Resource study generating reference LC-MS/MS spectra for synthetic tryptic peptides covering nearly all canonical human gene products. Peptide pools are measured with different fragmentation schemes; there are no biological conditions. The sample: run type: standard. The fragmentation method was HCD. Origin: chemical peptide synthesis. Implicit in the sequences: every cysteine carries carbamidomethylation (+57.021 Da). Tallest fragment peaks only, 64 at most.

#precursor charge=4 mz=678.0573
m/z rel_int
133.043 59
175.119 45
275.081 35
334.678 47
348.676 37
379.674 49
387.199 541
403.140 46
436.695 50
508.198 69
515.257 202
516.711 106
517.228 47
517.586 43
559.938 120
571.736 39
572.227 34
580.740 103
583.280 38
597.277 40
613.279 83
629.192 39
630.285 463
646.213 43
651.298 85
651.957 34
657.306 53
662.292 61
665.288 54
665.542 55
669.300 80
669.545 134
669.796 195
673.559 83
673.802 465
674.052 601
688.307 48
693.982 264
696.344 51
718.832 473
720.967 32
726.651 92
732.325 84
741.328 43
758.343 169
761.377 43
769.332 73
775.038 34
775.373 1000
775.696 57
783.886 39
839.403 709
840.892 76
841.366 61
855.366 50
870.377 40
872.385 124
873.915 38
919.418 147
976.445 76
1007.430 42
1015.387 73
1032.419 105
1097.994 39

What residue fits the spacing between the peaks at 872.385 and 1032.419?
The residue matching the gap of 160.034 is cysteine (C) with carbamidomethylation, residue mass 160.031.

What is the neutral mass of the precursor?
2708.200 Da. Working: subtract the proton mass 1.00728 from the m/z, then multiply by 4.

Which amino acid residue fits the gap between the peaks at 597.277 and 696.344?
The gap amounts to 99.067; the matching residue is valine (V) at residue mass 99.068.

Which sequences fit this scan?
GRYGYVGSSSGHDLIQCNQDQPDR (very strong, 99%)

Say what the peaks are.
175.119 → y1
387.199 → y3
515.257 → y4
630.285 → y5
758.343 → y6
379.674 → y6++
872.385 → y7
436.695 → y7++
1032.419 → y8
516.711 → y8++
580.740 → y9++
1007.430 → y18++
597.277 → b5
696.344 → b6
348.676 → b6++
662.292 → b13++
718.832 → b14++
775.373 → b15++
839.403 → b16++
559.938 → b16+++
919.418 → b17++
613.279 → b17+++
976.445 → b18++
651.298 → b18+++
693.982 → b19+++
732.325 → b20+++
855.366 → y7-NH3
1015.387 → y8-NH3
508.198 → y8-NH3++
571.736 → y9-H2O++
572.227 → y9-NH3++
673.559 → p-H2O++++
673.802 → p-NH3++++
275.081 → int CN
403.140 → int QCN
133.043 → Imm-C(cam)
674.052 → p-NH3++++ isotope

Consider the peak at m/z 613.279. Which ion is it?
That peak, m/z 613.279, is b17+++: the first 17 residues (GRYGYVGSSSGHDLIQC), charge 3+.

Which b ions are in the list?
b5, b6, b13, b14, b15, b16, b17, b18, b19 and b20.

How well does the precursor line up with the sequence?
The mass error is +0.1 ppm, as the calculated m/z is 678.0572.

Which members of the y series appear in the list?
y1, y3, y4, y5, y6, y7, y8, y9 and y18.